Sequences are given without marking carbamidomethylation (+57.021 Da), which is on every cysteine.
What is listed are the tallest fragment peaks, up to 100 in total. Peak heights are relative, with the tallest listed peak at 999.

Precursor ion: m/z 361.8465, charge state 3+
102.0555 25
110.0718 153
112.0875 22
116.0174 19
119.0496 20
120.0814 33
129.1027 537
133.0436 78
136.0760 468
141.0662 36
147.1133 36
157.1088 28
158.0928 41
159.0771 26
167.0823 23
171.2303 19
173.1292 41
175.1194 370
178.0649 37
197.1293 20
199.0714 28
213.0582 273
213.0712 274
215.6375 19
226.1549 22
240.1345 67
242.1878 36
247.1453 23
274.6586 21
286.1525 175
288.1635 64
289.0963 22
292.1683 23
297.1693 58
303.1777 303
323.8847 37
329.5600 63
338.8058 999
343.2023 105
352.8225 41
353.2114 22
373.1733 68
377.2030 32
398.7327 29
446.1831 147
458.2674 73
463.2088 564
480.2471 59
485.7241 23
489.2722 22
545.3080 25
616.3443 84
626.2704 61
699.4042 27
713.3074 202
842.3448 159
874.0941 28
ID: LKESYCQR
Assignment confidence: 99%
Taxon: Homo sapiens; Measured neutral mass: 1082.518 Da; Stretches of unproven order: none
Interpreted peaks: 102.0555 = imm(E), 112.0875 = imm(R-NH3), 133.0436 = imm(C(cam)), 136.0760 = imm(Y), 157.1088 = y1-H2O, 158.0928 = y1-NH3, 175.1194 = y1, 242.1878 = b2, 286.1525 = y2-NH3, 289.0963 = int CQ, 303.1777 = y2, 353.2114 = b3-H2O, 446.1831 = y3-NH3, 458.2674 = b4, 463.2088 = y3, 485.7241 = y7++, 626.2704 = y4, 713.3074 = y5, 842.3448 = y6

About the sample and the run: Recorded for this sample: material: SDS-PAGE gel band of immunoprecipitate; treatment: immunoprecipitation with monoclonal antibody; extract: antibody pull-down, in-gel digest. Protein digestion was performed with trypsin. Fragment ions were generated by HCD.